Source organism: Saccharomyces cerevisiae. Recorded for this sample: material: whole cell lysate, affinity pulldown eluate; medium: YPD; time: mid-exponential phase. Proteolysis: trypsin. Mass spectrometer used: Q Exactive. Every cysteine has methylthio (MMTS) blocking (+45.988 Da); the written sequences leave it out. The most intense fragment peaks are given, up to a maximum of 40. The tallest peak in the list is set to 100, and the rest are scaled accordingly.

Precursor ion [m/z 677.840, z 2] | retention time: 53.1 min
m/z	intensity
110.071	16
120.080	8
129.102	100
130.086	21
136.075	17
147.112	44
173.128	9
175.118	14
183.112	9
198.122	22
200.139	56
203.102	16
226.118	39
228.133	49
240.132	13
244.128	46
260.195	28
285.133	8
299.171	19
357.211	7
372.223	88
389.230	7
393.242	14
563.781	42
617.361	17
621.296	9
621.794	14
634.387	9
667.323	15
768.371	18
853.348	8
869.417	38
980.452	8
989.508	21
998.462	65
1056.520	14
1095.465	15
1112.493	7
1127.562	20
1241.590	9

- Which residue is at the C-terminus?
  Lysine (K)

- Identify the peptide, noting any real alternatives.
  LDKETTYDEIK, 99%

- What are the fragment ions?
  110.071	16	unknown
120.080	8	unknown
129.102	100	y1-H2O
130.086	21	y1-NH3
136.075	17	imm Y
147.112	44	y1
173.128	9	unknown
175.118	14	unknown
183.112	9	unknown
198.122	22	unknown
200.139	56	unknown
203.102	16	unknown
226.118	39	unknown
228.133	49	unknown
240.132	13	unknown
244.128	46	unknown
260.195	28	y2
285.133	8	unknown
299.171	19	unknown
357.211	7	b3
372.223	88	unknown
389.230	7	unknown
393.242	14	unknown
563.781	42	y9++
617.361	17	unknown
621.296	9	y10++
621.794	14	unknown
634.387	9	unknown
667.323	15	y5
768.371	18	y6
853.348	8	unknown
869.417	38	y7
980.452	8	y8-H2O
989.508	21	unknown
998.462	65	y8
1056.520	14	unknown
1095.465	15	b9
1112.493	7	unknown
1127.562	20	unknown
1241.590	9	y10

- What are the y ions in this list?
  y1, y2, y5, y6, y7, y8, y9 and y10.

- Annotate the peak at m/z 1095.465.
  m/z 1095.465 is labelled b9, which refers to the first 9 residues (LDKETTYDE), charge 1+.

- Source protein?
  Glyceraldehyde-3-phosphate dehydrogenase (TDH3, A6ZUK2), residues 247 to 257.

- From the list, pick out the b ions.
  b3 and b9.